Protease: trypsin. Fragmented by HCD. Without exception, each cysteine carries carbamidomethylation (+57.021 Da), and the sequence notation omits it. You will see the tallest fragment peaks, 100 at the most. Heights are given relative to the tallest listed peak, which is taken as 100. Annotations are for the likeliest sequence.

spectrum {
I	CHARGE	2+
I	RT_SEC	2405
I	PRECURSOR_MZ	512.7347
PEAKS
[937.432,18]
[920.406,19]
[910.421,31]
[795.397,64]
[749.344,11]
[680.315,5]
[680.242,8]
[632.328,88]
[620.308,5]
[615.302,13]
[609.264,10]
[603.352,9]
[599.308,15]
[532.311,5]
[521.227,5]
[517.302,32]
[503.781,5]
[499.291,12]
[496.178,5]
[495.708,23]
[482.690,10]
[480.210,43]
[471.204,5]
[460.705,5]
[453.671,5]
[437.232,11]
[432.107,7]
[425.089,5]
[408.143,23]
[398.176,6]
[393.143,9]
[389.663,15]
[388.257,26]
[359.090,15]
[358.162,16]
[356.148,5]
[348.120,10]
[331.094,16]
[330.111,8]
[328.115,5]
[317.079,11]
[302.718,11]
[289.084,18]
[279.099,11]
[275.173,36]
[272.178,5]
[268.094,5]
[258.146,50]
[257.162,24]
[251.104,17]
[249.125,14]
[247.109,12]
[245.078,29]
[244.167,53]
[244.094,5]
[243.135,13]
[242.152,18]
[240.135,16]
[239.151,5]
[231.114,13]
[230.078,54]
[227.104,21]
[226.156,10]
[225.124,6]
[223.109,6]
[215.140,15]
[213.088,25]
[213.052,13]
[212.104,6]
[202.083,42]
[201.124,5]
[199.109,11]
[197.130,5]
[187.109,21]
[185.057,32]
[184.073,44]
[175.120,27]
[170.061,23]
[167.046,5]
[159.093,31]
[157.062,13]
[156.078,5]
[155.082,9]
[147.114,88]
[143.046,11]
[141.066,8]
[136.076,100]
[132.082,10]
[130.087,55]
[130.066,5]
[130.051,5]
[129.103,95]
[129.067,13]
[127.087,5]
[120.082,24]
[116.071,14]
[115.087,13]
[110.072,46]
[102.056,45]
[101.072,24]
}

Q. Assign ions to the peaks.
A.
- 147.114: y1 +K
- 275.173: y2 +Q
- 388.257: y3 +L
- 517.302: y4 +Q[Deamidated]
- 632.328: y5 +D
- 795.397: y6 +Y
- 910.421: y7 +D
- 230.078: b2 +ND
- 393.143: b3 +Y
- 129.103: y1-H2O
- 130.087: y1-NH3
- 257.162: y2-H2O
- 258.146: y2-NH3
- 499.291: y4-H2O
- 615.302: y5-NH3
- 213.052: b2-NH3
- 202.083: a2
- 358.162: int DQ[Deamidated]L
- 408.143: int YDQ[Deamidated]
- 521.227: int YDQ[Deamidated]L
- 101.072: imm. Q
- 136.076: imm. Y

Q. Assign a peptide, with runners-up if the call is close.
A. NDYDQ[Deamidated]LQK, almost certain